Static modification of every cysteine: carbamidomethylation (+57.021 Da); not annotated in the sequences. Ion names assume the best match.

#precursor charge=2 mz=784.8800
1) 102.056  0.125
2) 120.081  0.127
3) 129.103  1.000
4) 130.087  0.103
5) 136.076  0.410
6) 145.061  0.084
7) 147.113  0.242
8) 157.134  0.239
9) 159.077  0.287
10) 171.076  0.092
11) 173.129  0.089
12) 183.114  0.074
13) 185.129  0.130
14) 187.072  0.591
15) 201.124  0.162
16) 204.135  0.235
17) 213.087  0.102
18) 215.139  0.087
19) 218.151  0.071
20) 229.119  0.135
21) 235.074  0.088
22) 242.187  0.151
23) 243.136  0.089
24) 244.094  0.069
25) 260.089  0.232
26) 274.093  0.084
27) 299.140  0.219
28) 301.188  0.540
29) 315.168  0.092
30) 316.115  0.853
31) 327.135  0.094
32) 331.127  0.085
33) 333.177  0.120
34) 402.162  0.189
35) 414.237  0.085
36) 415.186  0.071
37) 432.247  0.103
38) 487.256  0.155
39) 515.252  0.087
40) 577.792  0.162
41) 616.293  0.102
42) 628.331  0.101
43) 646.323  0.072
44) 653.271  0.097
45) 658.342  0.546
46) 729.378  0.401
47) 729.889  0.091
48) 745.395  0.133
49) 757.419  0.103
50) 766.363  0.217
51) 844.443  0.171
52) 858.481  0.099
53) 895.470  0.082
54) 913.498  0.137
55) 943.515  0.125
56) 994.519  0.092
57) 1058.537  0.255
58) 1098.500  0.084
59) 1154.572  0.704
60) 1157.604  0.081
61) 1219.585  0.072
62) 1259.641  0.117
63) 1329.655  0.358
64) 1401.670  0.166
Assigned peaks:
- y1 +K, 147.11
- y2 +A, 218.15
- y3 +D, 333.18
- y5 +GP, 487.26
- y6 +E, 616.29
- y7 +I, 729.38
- y11, 1154.57
- y11++, 577.79
- b2 +DA, 187.07
- b3 +E, 316.12
- b4 +V, 415.19
- y1-H2O, 129.10
- y1-NH3, 130.09
- y2-NH3, 201.12
- y3-H2O, 315.17
- a2, 159.08
- imm E, 102.06
Top hit: DAEVPDVNIEGPDAK
Confidence: confident
Runners-up: none in contention
Modified residues: none
Molecular formula: C66H105N17O27
Calculated monoisotopic mass: 1567.7366 Da
Error: +5.6 ppm
Backbone bonds with an ion: 9 of 14
Protein: Neuroblast differentiation-associated protein AHNAK (AHNAK, Q09666)
Position in protein: 1419-1433
Protein's organism: Homo sapiens
Observed mass: 1567.745 Da

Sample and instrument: The sample comes from Homo sapiens. Conditions of this sample: material: cells; extract: HLA class I bound peptides (immunoprecipitation); fraction: SCX fraction 1. For these spectra the fragmentation method was HCD.